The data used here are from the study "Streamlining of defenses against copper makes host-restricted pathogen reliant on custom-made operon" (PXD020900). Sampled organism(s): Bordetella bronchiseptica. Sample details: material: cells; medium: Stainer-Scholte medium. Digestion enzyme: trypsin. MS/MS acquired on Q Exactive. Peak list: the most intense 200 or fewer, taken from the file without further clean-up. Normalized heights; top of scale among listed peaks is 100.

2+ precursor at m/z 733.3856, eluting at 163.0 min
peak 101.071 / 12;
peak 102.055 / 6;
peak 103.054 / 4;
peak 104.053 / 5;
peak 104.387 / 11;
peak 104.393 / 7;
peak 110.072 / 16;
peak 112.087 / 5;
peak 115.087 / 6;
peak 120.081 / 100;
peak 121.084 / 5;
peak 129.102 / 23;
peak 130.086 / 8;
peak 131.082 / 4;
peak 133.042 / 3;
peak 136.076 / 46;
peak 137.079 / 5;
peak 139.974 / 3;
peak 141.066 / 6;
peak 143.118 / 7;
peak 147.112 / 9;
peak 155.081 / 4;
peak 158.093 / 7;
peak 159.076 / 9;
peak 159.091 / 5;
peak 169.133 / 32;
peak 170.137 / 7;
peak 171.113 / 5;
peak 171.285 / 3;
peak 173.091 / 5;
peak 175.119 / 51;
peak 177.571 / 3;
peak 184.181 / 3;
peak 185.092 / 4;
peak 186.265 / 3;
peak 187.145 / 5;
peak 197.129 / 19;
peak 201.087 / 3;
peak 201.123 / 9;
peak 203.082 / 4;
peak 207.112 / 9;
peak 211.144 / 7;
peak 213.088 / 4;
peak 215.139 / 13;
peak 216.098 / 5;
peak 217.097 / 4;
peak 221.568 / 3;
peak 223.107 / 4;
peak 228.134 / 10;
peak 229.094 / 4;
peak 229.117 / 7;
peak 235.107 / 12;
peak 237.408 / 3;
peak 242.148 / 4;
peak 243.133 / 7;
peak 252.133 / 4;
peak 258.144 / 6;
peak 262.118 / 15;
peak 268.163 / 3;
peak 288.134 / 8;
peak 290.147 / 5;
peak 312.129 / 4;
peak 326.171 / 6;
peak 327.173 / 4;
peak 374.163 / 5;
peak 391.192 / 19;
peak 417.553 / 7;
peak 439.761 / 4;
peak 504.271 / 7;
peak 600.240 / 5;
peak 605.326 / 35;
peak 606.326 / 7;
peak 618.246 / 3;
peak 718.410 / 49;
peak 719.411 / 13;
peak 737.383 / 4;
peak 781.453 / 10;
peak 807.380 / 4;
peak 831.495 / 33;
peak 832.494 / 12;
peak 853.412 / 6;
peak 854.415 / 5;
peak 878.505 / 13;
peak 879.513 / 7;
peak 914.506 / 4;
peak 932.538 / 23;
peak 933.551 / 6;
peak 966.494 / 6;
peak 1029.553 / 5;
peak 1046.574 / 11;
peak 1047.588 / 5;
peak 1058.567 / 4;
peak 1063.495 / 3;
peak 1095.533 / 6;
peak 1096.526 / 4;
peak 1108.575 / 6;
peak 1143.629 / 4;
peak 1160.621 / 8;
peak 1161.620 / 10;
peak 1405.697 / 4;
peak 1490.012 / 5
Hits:
1) ASFNNTIITITDR | high
Elemental formula: C63H104N18O22
Monoisotopic mass: 1464.7573 Da
Mass error: -0.4 ppm
Intensity explained: 54%
Cleavages seen: 11 of 12
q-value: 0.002
Protein: Small ribosomal subunit protein uS11 (rpsK, Q7WR99)
Residues: 29-41
Protein's organism: Bordetella bronchiseptica
Precursor neutral mass: 1464.757 Da
Peptide ends: one end was not made by the enzyme
Residues whose order the peaks leave open: A1-S2
Explained peaks: imm R-17 (112.087), imm F (120.081), imm F M+1 (121.084), a2 (131.082), b2-18 (141.066), y1-17 (158.093), b2 (159.076), y1 (175.119), int(TI-28) (187.145), int(TI-18) (197.129), int(SF-28) (207.112), int(TI) (215.139), int(NT) (216.098), int(SF-18) (217.097), int(NN) (229.094), int(SF) (235.107), int(FN) (262.118), b3-18 (288.134), y2 (290.147), y3-17 (374.163), y3 (391.192), y4 (504.271), y5 (605.326), y5 M+1 (606.326), b6-17 (618.246), y6 (718.410), y6 M+1 (719.411), y7 (831.495), y7 M+1 (832.494), y8 (932.538), y9-17 (1029.553), y9 (1046.574), b10-17 (1058.567), y10 (1160.621), y10 M+1 (1161.620)